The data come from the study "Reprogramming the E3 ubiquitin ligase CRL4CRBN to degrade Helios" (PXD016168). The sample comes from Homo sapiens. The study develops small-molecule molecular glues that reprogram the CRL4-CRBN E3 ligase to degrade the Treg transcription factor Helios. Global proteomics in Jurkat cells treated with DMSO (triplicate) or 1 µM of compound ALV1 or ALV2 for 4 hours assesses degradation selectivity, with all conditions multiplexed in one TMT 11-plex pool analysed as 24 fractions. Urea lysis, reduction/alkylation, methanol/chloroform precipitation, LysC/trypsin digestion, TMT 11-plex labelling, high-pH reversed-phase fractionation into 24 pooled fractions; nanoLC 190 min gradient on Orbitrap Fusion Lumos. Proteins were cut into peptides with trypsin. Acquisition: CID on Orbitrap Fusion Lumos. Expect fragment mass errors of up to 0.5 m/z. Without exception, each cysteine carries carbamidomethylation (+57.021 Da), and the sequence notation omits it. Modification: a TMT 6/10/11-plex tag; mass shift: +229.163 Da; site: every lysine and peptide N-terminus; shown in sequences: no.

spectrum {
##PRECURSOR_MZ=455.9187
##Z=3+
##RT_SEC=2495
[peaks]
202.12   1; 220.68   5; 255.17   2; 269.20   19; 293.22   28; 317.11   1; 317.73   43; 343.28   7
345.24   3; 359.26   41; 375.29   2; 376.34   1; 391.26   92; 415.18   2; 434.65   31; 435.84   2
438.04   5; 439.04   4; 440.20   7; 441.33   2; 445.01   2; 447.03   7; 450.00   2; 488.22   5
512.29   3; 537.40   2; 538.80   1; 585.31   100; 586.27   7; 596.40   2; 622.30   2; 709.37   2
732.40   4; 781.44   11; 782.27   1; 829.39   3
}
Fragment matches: y4 at 488.22, y5 at 585.31, y5 2+ at 293.22, y6 at 732.40, y7 at 829.39, y9 2+ at 512.29, b1 at 343.28, b3 at 537.40, b3 2+ at 269.20, b4 2+ at 317.73, b5 at 781.44, y3 or b5 2+ at 391.26, precursor-H2O 3+ at 450.00, y5 13C at 586.27, b5 13C at 782.27
Possible identities:
- LPPPM(ox)PPSER 0.99
Molecular formula: C58[13C]4H101N14[15N]O17S
Monoisotopic mass: 1364.7325 Da
Error: +1.3 ppm
Matched intensity: 73%
Bond coverage: 5 of 9
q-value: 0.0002
Source protein: Calcium homeostasis endoplasmic reticulum protein (CHERP, Q8IWX8)
Precursor neutral mass: 1364.734 Da